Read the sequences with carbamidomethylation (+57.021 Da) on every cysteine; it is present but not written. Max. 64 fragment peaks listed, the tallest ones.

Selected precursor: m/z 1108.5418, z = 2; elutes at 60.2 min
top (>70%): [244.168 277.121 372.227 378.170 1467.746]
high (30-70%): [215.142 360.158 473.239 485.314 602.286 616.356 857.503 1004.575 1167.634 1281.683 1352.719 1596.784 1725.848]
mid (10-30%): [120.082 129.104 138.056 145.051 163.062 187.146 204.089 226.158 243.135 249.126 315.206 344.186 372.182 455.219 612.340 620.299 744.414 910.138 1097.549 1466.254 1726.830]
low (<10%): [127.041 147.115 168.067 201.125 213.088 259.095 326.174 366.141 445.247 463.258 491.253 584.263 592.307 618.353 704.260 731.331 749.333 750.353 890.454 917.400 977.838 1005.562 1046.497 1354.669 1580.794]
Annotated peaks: y1 +K (147.115) | y2 +P (244.168) | y3 +A (315.206) | y4 +G (372.227) | y5 +I (485.314) | y6 +M (616.356) | y7 +Q (744.414) | y8 +L (857.503) | y9 +F (1004.575) | y10 +Y (1167.634) | y11 +N (1281.683) | y12 +A (1352.719) | y13 +D (1467.746) | y14 +E (1596.784) | y15 +E (1725.848) | b2 +FE (277.121) | b3 +T (378.170) | b4 +L (491.253) | b5 +E (620.299) | y1-18 (129.104) | y2-18 (226.158) | b3-18 (360.158) | b4-18 (473.239) | b5-18 (602.286) | b6-18 (731.331) | b8-18 (917.400) | a2 (249.126) | a4 (463.258) | a5 (592.307) | TL-28 internal (187.146) | TL internal (215.142) | LE internal (243.135) | EE internal (259.095) | ETL-18 internal (326.174) | ETL internal (344.186) | LEE internal (372.182) | imm(F) (120.082)
Peptide call: FETLEEDANYFLQMIGAPK
Posterior probability: 99%
Modifications: none; Elemental formula: C101H150N22O32S; Bonds covered: 17 of 18; Source protein: Carbohydrate sulfotransferase 9 (CHST9, Q7L1S5); Protein's organism: Homo sapiens; Observed mass: 2215.069 Da; Residues the ladder does not order: F1-E2

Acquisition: The sample material stems from Homo sapiens. For digestion, trypsin was used. Precursor fragmentation: HCD.